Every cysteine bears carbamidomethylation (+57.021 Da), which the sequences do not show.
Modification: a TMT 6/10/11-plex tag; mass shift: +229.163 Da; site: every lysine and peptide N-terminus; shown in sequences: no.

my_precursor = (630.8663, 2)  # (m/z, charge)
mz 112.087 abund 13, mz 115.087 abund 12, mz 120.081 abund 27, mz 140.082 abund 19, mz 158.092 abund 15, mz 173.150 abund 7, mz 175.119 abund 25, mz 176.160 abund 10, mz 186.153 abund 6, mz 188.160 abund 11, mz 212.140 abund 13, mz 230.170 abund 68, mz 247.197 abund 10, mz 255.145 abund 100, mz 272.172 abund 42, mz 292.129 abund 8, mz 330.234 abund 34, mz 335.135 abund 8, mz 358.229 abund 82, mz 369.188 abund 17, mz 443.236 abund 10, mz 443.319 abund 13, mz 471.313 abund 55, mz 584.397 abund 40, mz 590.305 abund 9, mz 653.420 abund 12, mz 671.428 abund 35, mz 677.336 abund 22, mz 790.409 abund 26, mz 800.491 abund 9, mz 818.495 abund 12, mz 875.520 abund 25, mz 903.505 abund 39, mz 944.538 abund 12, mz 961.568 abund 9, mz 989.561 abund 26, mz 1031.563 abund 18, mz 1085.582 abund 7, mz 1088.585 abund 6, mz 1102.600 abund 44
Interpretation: QLLSFGNPR
Match confidence: 99%
Modified residues: only the fixed ones; Monoisotopic mass: 1259.7189 Da; Precursor mass error: -0.7 ppm; Cleavages seen: 8 of 8; Order not shown by the fragments: none
Fragment assignments: {"112.087": "immonium R-NH3", "120.081": "immonium F", "158.092": "y1-NH3", "175.119": "y1", "230.170": "tag ion", "255.145": "y2-NH3", "272.172": "y2", "292.129": "internal SFG", "330.234": "a1", "358.229": "b1", "369.188": "y3-NH3", "443.236": "y4", "443.319": "a2", "471.313": "b2", "584.397": "b3", "590.305": "y5", "653.420": "b4-H2O", "671.428": "b4", "677.336": "y6", "800.491": "b5-H2O", "818.495": "b5", "875.520": "b6", "903.505": "y8", "961.568": "a7", "989.561": "b7"}

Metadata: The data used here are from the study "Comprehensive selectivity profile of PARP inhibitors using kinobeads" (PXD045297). Sample species: Homo sapiens. Conditions of this sample: material: lysate mix of HEK293, K-562, HepG2 cells and placenta; method: kinobeads pull-down, TMT labelled. Proteolysis was carried out with trypsin.